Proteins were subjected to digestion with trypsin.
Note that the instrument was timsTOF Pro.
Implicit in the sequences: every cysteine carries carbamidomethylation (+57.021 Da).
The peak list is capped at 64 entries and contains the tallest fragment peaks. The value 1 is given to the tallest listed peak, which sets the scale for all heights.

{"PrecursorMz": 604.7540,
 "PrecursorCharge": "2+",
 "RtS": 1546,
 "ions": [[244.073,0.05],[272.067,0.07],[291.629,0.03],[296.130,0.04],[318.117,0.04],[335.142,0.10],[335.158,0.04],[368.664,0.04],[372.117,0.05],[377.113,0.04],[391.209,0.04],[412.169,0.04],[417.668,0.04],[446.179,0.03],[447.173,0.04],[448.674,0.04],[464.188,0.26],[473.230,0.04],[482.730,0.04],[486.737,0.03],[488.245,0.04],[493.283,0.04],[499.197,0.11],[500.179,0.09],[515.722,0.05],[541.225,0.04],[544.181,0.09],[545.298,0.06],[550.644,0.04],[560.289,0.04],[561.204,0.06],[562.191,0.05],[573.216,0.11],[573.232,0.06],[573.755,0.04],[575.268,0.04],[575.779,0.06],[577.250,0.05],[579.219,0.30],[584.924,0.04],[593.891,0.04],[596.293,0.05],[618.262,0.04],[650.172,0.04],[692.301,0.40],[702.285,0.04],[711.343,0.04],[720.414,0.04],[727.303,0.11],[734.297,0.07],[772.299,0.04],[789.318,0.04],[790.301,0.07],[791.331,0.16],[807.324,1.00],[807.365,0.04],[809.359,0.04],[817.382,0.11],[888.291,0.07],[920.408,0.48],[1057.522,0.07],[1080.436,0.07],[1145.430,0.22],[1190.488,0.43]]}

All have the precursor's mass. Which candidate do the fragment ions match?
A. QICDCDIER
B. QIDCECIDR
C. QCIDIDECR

Answer: C
How many b and y ions match? 3 for A, 2 for B and 6 for C.

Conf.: 0.99
Peak annotations: y_3 +ECR = 464.188, y_4 +D = 579.219, y_5 +I = 692.301, y_6 +D = 807.324, y_7 +I = 920.408, y_8 +C = 1080.436, y_2-NH3 = 318.117, y_3-H2O = 446.179, y_4-H2O = 561.204, y_4-NH3 = 562.191, y_6-H2O = 789.318, y_6-NH3 = 790.301, b_2-NH3 = 272.067, b_4-H2O = 499.197, b_4-NH3 = 500.179, b_6-H2O = 727.303